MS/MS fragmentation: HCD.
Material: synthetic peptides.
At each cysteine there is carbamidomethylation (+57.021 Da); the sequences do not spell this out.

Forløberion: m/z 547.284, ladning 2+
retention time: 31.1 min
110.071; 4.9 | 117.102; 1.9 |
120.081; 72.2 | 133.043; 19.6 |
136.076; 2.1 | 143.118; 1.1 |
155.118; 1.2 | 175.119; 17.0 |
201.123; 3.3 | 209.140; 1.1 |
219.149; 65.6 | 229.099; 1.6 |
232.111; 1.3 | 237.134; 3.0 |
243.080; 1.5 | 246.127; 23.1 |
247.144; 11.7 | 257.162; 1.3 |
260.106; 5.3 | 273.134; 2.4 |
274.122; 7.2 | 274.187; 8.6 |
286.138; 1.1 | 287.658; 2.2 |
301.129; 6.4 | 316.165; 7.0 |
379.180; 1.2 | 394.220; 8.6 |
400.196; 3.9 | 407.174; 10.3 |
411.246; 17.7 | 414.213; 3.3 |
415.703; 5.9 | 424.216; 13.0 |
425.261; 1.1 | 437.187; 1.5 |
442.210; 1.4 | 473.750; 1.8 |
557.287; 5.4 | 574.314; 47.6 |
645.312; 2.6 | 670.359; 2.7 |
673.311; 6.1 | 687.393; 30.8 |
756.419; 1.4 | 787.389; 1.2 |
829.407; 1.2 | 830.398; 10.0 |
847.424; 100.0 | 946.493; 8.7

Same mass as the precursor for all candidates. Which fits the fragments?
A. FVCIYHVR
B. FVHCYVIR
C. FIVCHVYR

Option A.

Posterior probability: 0.99
Peaks accounted for: 110.071 imm(H) | 120.081 imm(F) | 133.043 imm(C(cam)) | 136.076 imm(Y) | 175.119 y1+ | 209.140 int HV-CO | 219.149 a2+ | 232.111 int VC-CO | 237.134 int HV | 246.127 int CI-CO | 247.144 b2+ | 257.162 y2-NH3+ | 260.106 int VC | 273.134 int YH-CO | 274.122 int CI | 274.187 y2+ | 287.658 y4++ | 301.129 int YH | 379.180 a3+ | 394.220 y3-NH3+ | 400.196 int YHV | 407.174 b3+ | 411.246 y3+ | 414.213 int IYH | 415.703 y6-NH3++ | 424.216 y6++ | 437.187 int CIY | 473.750 y7++ | 557.287 y4-NH3+ | 574.314 y4+ | 687.393 y5+ | 830.398 y6-NH3+ | 847.424 y6+ | 946.493 y7+